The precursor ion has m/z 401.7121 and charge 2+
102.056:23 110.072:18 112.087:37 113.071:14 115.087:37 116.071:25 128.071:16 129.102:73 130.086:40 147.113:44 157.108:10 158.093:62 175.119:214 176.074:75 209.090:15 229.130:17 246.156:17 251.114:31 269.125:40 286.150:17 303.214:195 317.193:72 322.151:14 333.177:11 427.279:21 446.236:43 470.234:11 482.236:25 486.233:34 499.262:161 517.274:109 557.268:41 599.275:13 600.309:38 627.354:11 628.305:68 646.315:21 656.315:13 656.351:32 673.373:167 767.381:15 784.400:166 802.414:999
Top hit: ERAEAAR - confident, 99%
Modified residues: none
Formula: C31H55N13O12
Monoisotopic mass: 801.4093 Da
Precursor error: +0.4 ppm
Explained intensity: 71%
Source protein: ATP synthase epsilon chain (atpC, P37812)
Measured neutral mass: 801.410 Da
Order not fixed by the main ion series: none
Explained peaks: a1 at 102.06; R-NH3 immonium at 112.09; y1-H2O at 157.11; y1-NH3 at 158.09; y1 at 175.12; y2-NH3 at 229.13; y2 at 246.16; b2-NH3 at 269.13; b2 at 286.15; y3 at 317.19; y4 at 446.24; b4 at 486.23; y5-H2O at 499.26; y5 at 517.27; b5 at 557.27; a6 at 600.31; b6 at 628.31; y6-NH3 at 656.35; y6 at 673.37; prec at 802.41

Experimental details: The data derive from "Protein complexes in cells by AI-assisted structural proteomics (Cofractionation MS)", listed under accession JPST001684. The sample was prepared from Bacillus subtilis subsp. subtilis str. 168. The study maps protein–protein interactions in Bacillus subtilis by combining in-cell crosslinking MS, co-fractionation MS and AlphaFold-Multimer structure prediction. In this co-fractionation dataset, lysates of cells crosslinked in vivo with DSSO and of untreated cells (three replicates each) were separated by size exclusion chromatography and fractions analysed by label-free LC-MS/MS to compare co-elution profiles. Conditions of this sample: strain: 168. The digest was prepared with trypsin. Data acquired on Q Exactive.